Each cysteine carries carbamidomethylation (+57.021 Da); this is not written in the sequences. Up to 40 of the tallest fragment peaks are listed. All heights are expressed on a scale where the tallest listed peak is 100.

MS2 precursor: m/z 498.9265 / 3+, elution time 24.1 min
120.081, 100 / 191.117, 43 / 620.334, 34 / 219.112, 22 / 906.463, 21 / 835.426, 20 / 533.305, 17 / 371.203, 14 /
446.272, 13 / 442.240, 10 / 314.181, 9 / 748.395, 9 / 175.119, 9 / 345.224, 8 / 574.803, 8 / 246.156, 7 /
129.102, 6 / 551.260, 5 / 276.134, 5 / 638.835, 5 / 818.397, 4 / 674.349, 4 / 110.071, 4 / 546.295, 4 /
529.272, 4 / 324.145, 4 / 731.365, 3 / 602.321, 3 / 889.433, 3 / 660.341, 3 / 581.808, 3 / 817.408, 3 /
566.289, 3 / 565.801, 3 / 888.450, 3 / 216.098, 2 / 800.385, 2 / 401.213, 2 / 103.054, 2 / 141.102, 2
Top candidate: FAGAK[+114.0429]ASQSSTVAR, almost certain
Molecular formula: C62H103N21O22 | Calculated mass: 1493.7587 Da | Mass error: -0.7 ppm | Cleavages seen: 13 of 13 | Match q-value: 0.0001 | Source protein: Interleukin-1 receptor-associated kinase 1 (Irak1, Q62406) | Neutral mass: 1493.758 Da
What each peak is: immonium F = 120.081, y_1 = 175.119, a_2 = 191.117, int SQ = 216.098, b_2 = 219.112, y_2 = 246.156, b_3 = 276.134, int AK[+114.0429] = 314.181, y_3 = 345.224, int GAK[+114.0429] = 371.203, int K[+114.0429]AS = 401.213, int AGAK[+114.0429] = 442.240, y_4 = 446.272, int K[+114.0429]ASQ = 529.272, y_5 = 533.305, y_10-H2O++ = 565.801, y_10-NH3++ = 566.289, y_10++ = 574.803, y_6-H2O = 602.321, y_6 = 620.334, y_12++ = 638.835, b_6 = 660.341, y_13++ = 674.349, y_7-NH3 = 731.365, y_7 = 748.395, y_8-H2O = 817.408, y_8-NH3 = 818.397, y_8 = 835.426, y_9-H2O = 888.450, y_9-NH3 = 889.433, y_9 = 906.463

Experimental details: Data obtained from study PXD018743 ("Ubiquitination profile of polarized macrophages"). Organism(s): Mus musculus. Proteins were subjected to digestion with trypsin. The peptide ions were fragmented by HCD; the mass spectrometer was Q Exactive.